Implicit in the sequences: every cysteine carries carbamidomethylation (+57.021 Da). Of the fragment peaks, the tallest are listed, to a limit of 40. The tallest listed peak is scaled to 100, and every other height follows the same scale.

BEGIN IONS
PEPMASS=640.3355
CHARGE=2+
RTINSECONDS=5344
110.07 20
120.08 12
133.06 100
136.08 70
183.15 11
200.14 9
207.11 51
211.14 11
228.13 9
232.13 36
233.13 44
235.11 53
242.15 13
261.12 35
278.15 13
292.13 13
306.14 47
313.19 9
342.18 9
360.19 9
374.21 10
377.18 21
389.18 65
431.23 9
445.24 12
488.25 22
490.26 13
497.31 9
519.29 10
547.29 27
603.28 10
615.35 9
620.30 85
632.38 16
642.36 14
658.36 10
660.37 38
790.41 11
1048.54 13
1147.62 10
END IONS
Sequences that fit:
1) AYAALGLPYQVN 0.99
Precursor mass error: -3.4 ppm
Intensity explained: 93%
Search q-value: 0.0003
Protein match: Histone acetyltransferase p300 (EP300, Q09472)
Location: 467-478
Observed mass: 1278.656 Da
Specificity: one end was not made by the enzyme
Residues the ladder does not order: A1-Y2, P8-Y9
Assigned peaks: 133.06 (y1); 136.08 (imm. Y); 183.15 (LP-CO internal); 200.14 (QV-CO internal); 207.11 (a2); 211.14 (LP internal); 228.13 (QV internal); 232.13 (y2); 233.13 (PY-CO internal); 235.11 (b2); 242.15 (ALG internal); 261.12 (PY internal); 278.15 (a3); 292.13 (YQ internal); 306.14 (b3); 313.19 (AALG internal); 342.18 (y3-H2O); 360.19 (y3); 374.21 (LPY internal); 377.18 (b4); 389.18 (PYQ internal); 431.23 (GLPY internal); 488.25 (PYQV internal); 490.26 (b5); 519.29 (a6); 547.29 (b6); 603.28 (y5-NH3); 620.30 (y5); 632.38 (a7); 642.36 (b7-H2O); 660.37 (b7); 790.41 (y7); 1048.54 (b10); 1147.62 (b11)

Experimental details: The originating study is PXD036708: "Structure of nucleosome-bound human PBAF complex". The biological material was derived from Homo sapiens. Conditions of this sample: strain: Expi293F; material: purified recombinant PBAF complex bound to acetylated nucleosome; treatment: DSS cross-linking with ADP-BeF3. The protease used was trypsin. Recorded with HCD fragmentation (instrument: Q Exactive).